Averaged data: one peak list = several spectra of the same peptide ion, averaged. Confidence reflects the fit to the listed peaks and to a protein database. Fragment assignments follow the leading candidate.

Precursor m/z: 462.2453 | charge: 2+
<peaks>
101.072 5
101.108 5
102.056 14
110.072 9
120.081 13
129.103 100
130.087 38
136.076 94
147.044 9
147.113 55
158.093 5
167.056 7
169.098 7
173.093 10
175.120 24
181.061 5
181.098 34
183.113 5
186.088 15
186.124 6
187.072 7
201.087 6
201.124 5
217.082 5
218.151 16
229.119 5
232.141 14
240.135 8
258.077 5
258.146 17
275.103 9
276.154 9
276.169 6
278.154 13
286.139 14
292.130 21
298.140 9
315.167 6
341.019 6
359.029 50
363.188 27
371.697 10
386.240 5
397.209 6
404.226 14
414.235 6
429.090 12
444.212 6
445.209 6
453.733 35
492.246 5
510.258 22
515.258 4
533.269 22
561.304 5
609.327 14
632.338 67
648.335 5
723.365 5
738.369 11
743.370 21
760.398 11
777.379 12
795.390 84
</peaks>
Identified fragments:
y1 +K 147.113
y2 +E 276.154
y3 +S 363.188
y4 +F 510.258
y5 +V 609.327
y6 +E 738.369
y7 +G 795.390
b2 +KG 186.124
b3 +E 315.167
b4 +V 414.235
b5 +F 561.304
b6 +S 648.335
b7 +E 777.379
y1-18 129.103
y1-17 130.087
y2-18 258.146
y4-18 492.246
b2-17 169.098
b3-17 298.140
b4-17 397.209
a1 101.108
a4 386.240
precursor-17(2+) 453.733
internal GEV 286.139
imm(E) 102.056
imm(F) 120.081
Putative IDs:
1. KGEVFSEK | very high, 99%
PTMs: none; Bonds covered: 7 of 7; Stretches of unproven order: none

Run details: The sample was obtained from Escherichia coli. How were the ions fragmented? By HCD.